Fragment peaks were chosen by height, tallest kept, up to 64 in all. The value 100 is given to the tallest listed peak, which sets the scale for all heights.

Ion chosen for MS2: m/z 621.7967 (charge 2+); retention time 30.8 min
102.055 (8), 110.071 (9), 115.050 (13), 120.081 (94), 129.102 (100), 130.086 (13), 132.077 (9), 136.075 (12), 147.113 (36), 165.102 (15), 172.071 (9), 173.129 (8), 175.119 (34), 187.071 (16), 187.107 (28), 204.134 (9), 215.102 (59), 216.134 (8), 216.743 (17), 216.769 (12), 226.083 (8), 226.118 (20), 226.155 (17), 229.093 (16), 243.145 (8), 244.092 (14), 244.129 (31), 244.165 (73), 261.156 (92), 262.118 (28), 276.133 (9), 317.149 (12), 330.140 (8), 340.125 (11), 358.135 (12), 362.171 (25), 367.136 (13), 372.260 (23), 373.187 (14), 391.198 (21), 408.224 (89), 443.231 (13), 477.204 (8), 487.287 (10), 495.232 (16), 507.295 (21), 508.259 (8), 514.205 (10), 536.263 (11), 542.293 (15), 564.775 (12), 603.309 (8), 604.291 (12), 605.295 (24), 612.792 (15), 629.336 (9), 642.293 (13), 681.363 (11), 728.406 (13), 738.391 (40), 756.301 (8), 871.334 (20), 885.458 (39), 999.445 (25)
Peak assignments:
- y1, 147.11
- y2, 244.17
- y3, 372.26
- y4, 487.29
- y6, 681.36
- y7, 738.39
- y8, 885.46
- y8 2+, 443.23
- y10 2+, 536.26
- y11 2+, 564.78
- b2, 115.05
- b3, 172.07
- b4, 229.09
- b5, 358.14
- b9, 756.30
- b10, 871.33
- y1-H2O, 129.10
- y1-NH3, 130.09
- y2-H2O, 226.16
- b5-H2O, 340.13
- a5, 330.14
- p-H2O 2+, 612.79
- GGE-H2O internal, 226.08
- GGE internal, 244.09
- FGG internal, 262.12
- GGHD internal, 367.14
- Imm-E, 102.06
- Imm-H, 110.07
- Imm-F, 120.08
Assignment: GGGGEFGGHDKPK
Reliability: 0.99
Modified residues: none
Molecular formula: C53H79N17O18
Theoretical neutral mass: 1241.5789 Da
Precursor error: -0.0 ppm
Intensity explained: 48%
Neutral mass: 1241.579 Da
Cleavage: one end was not made by the enzyme
Order not shown by the fragments: G8-H9

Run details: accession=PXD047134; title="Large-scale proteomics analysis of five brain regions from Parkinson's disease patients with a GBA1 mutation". Species sampled: Homo sapiens. Sample details: material: brain tissue; clinical group: idiopathic Parkinson's disease. The peptides come from proteins digested with trypsin. These are HCD spectra acquired on Q Exactive HF.